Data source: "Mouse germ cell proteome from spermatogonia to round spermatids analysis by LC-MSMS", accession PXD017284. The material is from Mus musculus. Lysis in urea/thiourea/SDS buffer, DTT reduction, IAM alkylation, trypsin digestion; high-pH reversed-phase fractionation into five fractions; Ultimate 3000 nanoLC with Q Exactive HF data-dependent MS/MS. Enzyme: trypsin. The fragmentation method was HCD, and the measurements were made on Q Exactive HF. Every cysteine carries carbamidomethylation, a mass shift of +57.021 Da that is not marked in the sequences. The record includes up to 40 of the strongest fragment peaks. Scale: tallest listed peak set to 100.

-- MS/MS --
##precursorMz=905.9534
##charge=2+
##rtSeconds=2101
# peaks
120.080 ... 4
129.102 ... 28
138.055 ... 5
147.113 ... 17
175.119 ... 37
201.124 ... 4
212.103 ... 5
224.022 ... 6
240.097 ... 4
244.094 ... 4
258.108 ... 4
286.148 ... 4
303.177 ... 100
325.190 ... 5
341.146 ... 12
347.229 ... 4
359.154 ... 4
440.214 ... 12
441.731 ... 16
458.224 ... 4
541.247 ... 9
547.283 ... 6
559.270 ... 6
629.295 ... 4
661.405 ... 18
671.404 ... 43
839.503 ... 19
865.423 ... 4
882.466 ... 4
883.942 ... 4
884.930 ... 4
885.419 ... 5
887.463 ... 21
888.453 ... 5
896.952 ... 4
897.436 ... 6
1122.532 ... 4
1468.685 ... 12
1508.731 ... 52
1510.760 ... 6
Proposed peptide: (ac)-SQTVTIQEPRPNDQR
How sure: 99%
Mods: acetylation on the N-terminus | Elemental formula: C74H123N25O28 | Calculated monoisotopic mass: 1809.8969 Da | Precursor error: -2.6 ppm | Bond coverage: 8 of 14 | Protein: Cilia- and flagella-associated protein 91 (Cfap91, Q8BRC6) | Organism: Mus musculus
Identified fragments: 175.119: y1; 201.124: TV internal; 212.103: PN internal; 240.097: b2-H2O; 244.094: DQ internal; 258.108: b2; 286.148: y2-NH3; 303.177: y2; 341.146: b3-H2O; 359.154: b3; 440.214: b4-H2O; 441.731: y7^2; 458.224: b4; 559.270: b5; 629.295: y5; 865.423: y7-NH3; 896.952: precursor-H2O^2; 897.436: precursor-NH3^2; 1122.532: y9-NH3; 1508.731: b13